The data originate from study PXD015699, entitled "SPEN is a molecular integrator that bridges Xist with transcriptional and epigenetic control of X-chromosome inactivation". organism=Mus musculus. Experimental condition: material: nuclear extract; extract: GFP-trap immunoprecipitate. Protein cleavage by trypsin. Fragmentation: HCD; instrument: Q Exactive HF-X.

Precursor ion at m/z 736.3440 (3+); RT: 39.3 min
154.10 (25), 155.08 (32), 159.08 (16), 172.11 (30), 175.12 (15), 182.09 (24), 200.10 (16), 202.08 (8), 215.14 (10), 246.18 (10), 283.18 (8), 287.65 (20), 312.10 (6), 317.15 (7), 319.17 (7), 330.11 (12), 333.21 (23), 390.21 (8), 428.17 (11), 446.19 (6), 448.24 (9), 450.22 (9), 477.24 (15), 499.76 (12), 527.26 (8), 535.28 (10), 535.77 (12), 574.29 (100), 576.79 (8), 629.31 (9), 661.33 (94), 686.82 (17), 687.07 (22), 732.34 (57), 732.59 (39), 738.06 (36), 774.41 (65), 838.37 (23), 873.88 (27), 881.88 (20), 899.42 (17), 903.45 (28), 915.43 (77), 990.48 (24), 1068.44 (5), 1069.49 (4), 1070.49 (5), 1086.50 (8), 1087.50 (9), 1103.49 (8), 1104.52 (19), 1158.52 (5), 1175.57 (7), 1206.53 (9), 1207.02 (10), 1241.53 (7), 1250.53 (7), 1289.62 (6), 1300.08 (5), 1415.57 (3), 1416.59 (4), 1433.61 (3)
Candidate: SAGTETGSNINANSELSPSAGSR
Probability correct: 99%
Alternative assignments: none close
Molecular formula: C86H143N29O39; Mass error: +0.2 ppm; Backbone bonds with an ion: 15 of 22; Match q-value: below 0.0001; Protein's organism: Mus musculus; Observed mass: 2206.010 Da; Stretches of unproven order: S1-A2, G3-T4, T6-I10, G21-S22
Peaks accounted for: 175.12 is y1, 319.17 is y3, 390.21 is y4, 477.24 is y5, 574.29 is y6, 287.65 is y6²⁺, 661.33 is y7, 774.41 is y8, 903.45 is y9, 990.48 is y10, 1104.52 is y11, 1175.57 is y12, 1289.62 is y13, 159.08 is b2, 317.15 is b4, 446.19 is b5, 1103.49 is b12, 1433.61 is b15, 1087.50 is y11-NH3, 428.17 is b5-H2O, 1416.59 is b15-NH3, 202.08 is internal SN